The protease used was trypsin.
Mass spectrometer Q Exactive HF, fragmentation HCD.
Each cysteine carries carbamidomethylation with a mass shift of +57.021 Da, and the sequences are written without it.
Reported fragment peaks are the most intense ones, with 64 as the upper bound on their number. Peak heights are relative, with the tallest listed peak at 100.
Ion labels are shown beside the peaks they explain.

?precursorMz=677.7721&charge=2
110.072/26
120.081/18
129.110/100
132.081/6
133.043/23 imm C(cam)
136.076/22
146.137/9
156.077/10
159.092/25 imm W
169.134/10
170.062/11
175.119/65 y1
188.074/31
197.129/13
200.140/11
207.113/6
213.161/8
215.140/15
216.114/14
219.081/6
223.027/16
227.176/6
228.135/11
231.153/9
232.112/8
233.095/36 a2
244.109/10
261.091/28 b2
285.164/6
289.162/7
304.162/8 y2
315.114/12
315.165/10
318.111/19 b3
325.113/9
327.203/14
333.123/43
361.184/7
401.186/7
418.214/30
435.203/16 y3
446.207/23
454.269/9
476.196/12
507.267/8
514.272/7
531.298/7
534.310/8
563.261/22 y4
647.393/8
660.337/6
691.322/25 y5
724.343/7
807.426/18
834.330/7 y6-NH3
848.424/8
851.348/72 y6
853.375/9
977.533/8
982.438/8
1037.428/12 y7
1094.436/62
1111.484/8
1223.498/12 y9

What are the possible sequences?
{"MEGWCQQMER": 0.99}

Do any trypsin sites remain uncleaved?
No.

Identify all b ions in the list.
b2 and b3.

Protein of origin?
Disks large-associated protein 1 (DLGAP1, O14490), residues 807 to 816.

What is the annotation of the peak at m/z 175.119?
The annotation at m/z 175.119 is y1, which stands for the last residue (R), charge 1+.